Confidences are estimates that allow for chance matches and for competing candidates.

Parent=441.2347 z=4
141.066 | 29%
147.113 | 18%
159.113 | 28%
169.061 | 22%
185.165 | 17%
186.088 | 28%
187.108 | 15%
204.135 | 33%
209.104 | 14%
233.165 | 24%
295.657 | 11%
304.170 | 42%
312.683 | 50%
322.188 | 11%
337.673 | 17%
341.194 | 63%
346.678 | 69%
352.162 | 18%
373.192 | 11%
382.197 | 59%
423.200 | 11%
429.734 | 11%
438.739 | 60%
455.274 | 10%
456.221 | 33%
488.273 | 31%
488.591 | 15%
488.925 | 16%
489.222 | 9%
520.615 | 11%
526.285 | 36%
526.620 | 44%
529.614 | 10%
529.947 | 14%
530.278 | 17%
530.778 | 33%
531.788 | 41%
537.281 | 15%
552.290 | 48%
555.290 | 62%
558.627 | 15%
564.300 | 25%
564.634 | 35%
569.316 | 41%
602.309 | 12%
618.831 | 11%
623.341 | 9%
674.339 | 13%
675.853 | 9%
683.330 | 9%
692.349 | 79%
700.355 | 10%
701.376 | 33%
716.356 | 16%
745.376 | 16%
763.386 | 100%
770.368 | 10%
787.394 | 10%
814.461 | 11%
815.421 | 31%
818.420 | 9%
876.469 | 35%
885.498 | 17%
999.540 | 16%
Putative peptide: ANIRNMSVIAHVDHGK [0.99]
Molecular formula: C74H124N26O22S
Theoretical neutral mass: 1760.9104 Da
Matched intensity: 73%
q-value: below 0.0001
Observed mass: 1760.910 Da
Interpreted peaks: 147.113 (y1+ +K), 204.135 (y2+ +G), 341.194 (y3+ +H), 456.221 (y4+ +D), 555.290 (y5+ +V), 692.349 (y6+ +H), 346.678 (y6++), 763.386 (y7+ +A), 382.197 (y7++), 876.469 (y8+ +I), 438.739 (y8++), 488.273 (y9++ +V), 531.788 (y10++ +S), 488.591 (y13+++ +RNM), 526.285 (y14+++ +I), 564.300 (y15+++ +N), 186.088 (b2+ +AN), 455.274 (b4+ +IR), 569.316 (b5+ +N), 700.355 (b6+ +M), 787.394 (b7+ +S), 999.540 (b9+ +VI), 187.108 (y2-NH3+), 537.281 (y5-H2O+), 674.339 (y6-H2O+), 337.673 (y6-H2O++), 745.376 (y7-H2O+), 373.192 (y7-H2O++), 429.734 (y8-H2O++), 169.061 (b2-NH3+), 552.290 (b5-NH3+), 683.330 (b6-NH3+), 770.368 (b7-NH3+), 209.104 (internal-AH), 322.188 (internal-IAH), 352.162 (internal-HVD), 423.200 (internal-AHVD), 489.222 (internal-RNMS), 488.925 (y13+++ M+1), 526.620 (y14+++ M+1), 564.634 (y15+++ M+1)

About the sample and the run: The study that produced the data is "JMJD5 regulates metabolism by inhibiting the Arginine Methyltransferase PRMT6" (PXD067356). Species in the dataset: Homo sapiens and Mus musculus. Sample details: genotype: JMJD5 catalytically dead mutant. enzyme=trypsin. The measurements used Orbitrap Fusion Lumos as the mass spectrometer and HCD for fragmentation.